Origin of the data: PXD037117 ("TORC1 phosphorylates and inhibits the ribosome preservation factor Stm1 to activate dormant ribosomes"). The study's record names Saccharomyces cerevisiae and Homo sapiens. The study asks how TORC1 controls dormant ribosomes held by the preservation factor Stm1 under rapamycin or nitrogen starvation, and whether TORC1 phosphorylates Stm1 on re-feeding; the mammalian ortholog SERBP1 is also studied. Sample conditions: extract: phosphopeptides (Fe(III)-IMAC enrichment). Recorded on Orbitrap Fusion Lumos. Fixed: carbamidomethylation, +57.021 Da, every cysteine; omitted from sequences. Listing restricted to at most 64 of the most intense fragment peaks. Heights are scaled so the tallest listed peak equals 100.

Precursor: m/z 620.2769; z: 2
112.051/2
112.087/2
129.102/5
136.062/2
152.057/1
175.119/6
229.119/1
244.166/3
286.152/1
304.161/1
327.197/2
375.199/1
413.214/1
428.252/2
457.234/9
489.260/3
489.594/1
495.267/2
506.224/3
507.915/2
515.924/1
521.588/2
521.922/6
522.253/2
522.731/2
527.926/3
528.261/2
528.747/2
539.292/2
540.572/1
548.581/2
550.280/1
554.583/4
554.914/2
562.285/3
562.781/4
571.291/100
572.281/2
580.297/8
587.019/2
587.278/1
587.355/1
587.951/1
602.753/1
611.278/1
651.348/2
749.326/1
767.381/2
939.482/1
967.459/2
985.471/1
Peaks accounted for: no assignments
First choice: not identified